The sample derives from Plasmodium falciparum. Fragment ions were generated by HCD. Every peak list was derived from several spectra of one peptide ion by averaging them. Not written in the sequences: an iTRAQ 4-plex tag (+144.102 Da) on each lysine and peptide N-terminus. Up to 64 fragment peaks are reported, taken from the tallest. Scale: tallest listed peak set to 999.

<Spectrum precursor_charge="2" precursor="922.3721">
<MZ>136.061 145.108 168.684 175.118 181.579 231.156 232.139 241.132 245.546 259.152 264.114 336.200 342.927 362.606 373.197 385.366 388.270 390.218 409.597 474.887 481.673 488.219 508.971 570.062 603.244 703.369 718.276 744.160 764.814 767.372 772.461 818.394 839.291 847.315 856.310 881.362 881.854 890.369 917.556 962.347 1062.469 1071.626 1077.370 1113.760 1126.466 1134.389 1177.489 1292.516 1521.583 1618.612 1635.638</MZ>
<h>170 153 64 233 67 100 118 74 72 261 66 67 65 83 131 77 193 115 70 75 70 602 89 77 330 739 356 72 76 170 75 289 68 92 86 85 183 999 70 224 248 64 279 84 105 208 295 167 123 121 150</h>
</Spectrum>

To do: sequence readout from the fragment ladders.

Precursor record: m/z 922.3721 | charge 2+ | neutral mass 1842.730 Da.

Reading from the C-terminal end, the y series starts at water plus a proton (19.018):
y1 175.118: +156.100 = R
y(n) 767.372: +592.254 = a stretch that the mass alone does not identify
y(n) 1126.466: +359.094 = a stretch that the mass alone does not identify
Gap from the last y ion to MH+: 717.27 = a stretch that the mass alone does not identify

Take a proton (1.007) as the start and read the b series from the N-terminus:
b1 259.152: +258.145 = N with the terminal +144.10
b2 373.197: +114.045 = N
b3 488.219: +115.022 = D
b4 603.244: +115.025 = D
b5 718.276: +115.032 = D
b6 847.315: +129.039 = E
b7 962.347: +115.032 = D
b8 1077.370: +115.023 = D
b9 1134.389: +57.019 = G

Between the cleavages of b 1134.389 and y 175.118, by the precursor mass: 535.24 = a stretch that the mass alone does not identify

What the steps support is NNDDDEDDG[gap 535.24]R; they leave the rest open.

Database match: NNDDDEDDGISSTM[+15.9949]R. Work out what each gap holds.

ISSTM[+15.9949] accounts for the 535.24 gap (calc. 535.231).
Its calculated mass is 1842.730 Da, and the precursor gives 1842.730.

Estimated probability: 99%
What each peak is:
890.369 precursor-CH4SO++
703.369 y7-CH4SO+
488.219 b3+
718.276 b5+
603.244 b4+
1177.489 y11-CH4SO+
818.394 y8-CH4SO+
1077.370 b8+
259.152 b1+
1062.469 y10-CH4SO+
175.118 y1+
962.347 b7+
1134.389 b9+
767.372 y7+
1292.516 y12-CH4SO+
145.108 cleaved tag
373.197 b2+
1521.583 y14-CH4SO+
1126.466 y10+
231.156 a1+
847.315 b6+